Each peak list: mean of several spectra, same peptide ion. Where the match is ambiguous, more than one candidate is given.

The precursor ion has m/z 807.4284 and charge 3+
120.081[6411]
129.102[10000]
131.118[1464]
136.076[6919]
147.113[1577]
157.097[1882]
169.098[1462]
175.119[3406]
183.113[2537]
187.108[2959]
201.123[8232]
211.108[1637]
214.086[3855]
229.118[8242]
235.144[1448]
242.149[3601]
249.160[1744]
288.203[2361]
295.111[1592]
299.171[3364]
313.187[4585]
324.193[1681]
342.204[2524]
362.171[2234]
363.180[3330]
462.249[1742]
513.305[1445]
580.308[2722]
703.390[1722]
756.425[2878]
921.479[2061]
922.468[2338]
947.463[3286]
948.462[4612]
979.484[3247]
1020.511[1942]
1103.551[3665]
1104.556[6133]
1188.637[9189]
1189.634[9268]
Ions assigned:
175.119: y1
288.203: y2
580.308: y4
922.468: y7
1189.634: y10
229.118: b2
342.204: b3
211.108: b2-H2O
324.193: b3-H2O
201.123: a2
313.187: internal PSK
136.076: immonium Y
Assignment: EVIYVDSPSKLPAVN[Deamidated]NIYELR
Conf.: low
Other possibilities: EVIYVDSPSKLPAVNN[Deamidated]IYELR (low)
Protein's organism: Escherichia coli

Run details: The biological source of the sample is Escherichia coli. How were the ions fragmented? By HCD.